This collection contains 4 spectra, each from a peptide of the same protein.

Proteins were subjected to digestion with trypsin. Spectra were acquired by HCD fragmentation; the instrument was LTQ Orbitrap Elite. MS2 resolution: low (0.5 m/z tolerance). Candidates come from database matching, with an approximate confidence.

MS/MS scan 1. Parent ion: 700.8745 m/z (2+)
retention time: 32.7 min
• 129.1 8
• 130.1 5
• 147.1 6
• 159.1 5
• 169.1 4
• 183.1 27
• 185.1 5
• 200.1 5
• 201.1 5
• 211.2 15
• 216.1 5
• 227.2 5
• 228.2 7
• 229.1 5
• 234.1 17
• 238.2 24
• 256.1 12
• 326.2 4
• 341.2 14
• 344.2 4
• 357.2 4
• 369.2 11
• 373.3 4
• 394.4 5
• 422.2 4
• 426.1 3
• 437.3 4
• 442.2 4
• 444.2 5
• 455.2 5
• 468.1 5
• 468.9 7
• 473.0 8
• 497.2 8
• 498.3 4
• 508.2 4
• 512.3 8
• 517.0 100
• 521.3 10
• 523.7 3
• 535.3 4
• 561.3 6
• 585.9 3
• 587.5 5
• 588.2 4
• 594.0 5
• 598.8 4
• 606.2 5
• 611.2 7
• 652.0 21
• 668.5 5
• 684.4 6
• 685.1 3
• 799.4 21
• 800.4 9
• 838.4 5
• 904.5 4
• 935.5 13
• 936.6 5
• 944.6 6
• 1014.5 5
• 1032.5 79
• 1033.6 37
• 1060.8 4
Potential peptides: {"ASPLPPNLVYDSK": "firm, 99%"}
Assignments: {"517.0": "y9++", "1032.5": "y9", "1033.6": "y9 13C", "238.2": "b3-H2O", "234.1": "y2", "341.2": "a4", "935.5": "y8", "256.1": "b3", "369.2": "b4", "129.1": "y1-H2O", "512.3": "y4", "611.2": "y5", "228.2": "a3", "147.1": "y1", "1014.5": "y9-H2O", "216.1": "y2-H2O", "936.6": "y8 13C", "838.4": "y7", "159.1": "b2", "535.3": "a6"}

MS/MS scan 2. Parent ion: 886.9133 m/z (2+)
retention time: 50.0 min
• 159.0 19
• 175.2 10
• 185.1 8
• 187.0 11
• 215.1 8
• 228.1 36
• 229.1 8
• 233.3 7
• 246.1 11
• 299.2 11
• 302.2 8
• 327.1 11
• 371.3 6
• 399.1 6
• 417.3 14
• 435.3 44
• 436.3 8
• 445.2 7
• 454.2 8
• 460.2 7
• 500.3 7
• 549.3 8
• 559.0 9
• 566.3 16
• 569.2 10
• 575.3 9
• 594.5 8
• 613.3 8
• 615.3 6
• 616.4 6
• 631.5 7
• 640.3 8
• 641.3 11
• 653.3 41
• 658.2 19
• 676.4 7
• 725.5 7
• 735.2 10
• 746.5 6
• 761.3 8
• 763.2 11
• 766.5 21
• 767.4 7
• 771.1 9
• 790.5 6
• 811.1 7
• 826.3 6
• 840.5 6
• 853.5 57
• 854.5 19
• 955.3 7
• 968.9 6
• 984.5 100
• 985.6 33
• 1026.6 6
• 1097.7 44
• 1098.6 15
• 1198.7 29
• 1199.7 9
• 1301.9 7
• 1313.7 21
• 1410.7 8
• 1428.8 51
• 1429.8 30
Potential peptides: {"SASVDDTIMSLSMPYR": "firm, 99%"}
Assignments: {"984.5": "y8", "853.5": "y7", "1428.8": "y12", "435.3": "y3", "1097.7": "y9", "653.3": "y5", "228.1": "b3-H2O", "985.6": "y8 13C", "1429.8": "y12 13C", "1198.7": "y10", "1313.7": "y11", "766.5": "y6", "854.5": "y7 13C", "159.0": "b2", "658.2": "b7-H2O", "566.3": "y4", "1098.6": "y9 13C", "417.3": "y3-H2O", "327.1": "b4-H2O", "246.1": "b3", "175.2": "y1", "1199.7": "y10 13C", "575.3": "b6", "549.3": "y4-NH3 or y9++", "436.3": "y3 13C", "761.3": "a8", "1410.7": "y12-H2O", "460.2": "b5", "676.4": "b7", "767.4": "y6 13C"}

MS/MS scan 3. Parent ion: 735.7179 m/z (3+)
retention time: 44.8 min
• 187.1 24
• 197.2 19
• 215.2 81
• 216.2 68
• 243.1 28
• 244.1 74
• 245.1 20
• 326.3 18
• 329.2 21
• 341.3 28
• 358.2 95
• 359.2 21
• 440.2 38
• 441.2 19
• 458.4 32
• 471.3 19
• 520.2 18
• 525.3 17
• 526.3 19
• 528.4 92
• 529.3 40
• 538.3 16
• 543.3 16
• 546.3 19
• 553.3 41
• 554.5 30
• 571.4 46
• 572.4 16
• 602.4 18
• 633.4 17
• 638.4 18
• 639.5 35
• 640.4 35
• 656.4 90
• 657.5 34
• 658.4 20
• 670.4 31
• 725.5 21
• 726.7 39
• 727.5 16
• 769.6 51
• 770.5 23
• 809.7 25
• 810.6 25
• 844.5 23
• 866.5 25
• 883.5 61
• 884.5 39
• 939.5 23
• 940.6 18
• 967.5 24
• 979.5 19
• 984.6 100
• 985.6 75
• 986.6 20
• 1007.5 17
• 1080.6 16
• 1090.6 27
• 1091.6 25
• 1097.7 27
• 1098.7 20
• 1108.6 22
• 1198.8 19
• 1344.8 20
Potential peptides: {"EITNISGEYTITNLQGINPK": "firm, 99%"}
Assignments: {"984.6": "y9", "358.2": "y3", "528.4": "y5", "656.4": "y6", "215.2": "a2", "985.6": "y9 13C", "244.1": "y2", "883.5": "y8", "769.6": "y7", "571.4": "b5", "553.3": "b5-H2O", "529.3": "y5 13C", "884.5": "y8 13C", "440.2": "b4-H2O", "657.5": "y6 13C", "458.4": "b4", "243.1": "b2", "341.3": "y3-NH3", "1097.7": "y10", "1090.6": "b10-H2O", "866.5": "y8-NH3", "967.5": "y9-NH3", "770.5": "y7 13C", "844.5": "b8", "1108.6": "b10", "359.2": "y3 13C", "1098.7": "y10 13C", "1344.8": "y12-NH3", "979.5": "a9", "471.3": "y4", "1198.8": "y11", "326.3": "b3-H2O", "602.4": "b11-H2O++", "638.4": "y6-H2O", "1007.5": "b9", "572.4": "b5 13C", "543.3": "a5", "1080.6": "y10-NH3"}

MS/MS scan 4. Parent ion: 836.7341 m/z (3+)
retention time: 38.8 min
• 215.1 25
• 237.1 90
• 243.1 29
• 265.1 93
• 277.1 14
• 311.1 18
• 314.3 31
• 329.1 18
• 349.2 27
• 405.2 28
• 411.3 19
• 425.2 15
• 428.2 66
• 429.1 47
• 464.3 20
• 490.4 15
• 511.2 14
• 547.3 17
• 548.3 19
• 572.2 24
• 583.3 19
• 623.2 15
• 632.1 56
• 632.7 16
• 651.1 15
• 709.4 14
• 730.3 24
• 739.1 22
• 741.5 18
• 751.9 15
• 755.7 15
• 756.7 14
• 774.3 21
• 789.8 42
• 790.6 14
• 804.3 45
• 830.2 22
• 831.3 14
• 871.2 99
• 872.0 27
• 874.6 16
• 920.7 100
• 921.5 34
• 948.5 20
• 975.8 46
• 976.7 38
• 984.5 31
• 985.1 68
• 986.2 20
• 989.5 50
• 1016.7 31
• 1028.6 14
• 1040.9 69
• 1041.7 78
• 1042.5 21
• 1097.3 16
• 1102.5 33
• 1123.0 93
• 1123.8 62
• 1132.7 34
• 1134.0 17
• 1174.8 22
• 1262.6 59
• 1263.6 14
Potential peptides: {"TYYLQVYTTLPADKGNTDDSSR": "firm, 99%"}
Assignments: {"920.7": "y17++", "871.2": "y16++", "265.1": "b2", "1123.0": "y20++", "237.1": "a2", "1040.9": "y19++", "428.2": "b3", "1262.6": "y12", "632.1": "y12++", "789.8": "y15++", "984.5": "y18++", "349.2": "y3", "739.1": "y14++", "464.3": "y4", "583.3": "y11++", "490.4": "y9++", "1263.6": "y12 13C"}

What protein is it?
Fibronectin, type III (Ccel_0276, B8I583, Ruminiclostridium cellulolyticum).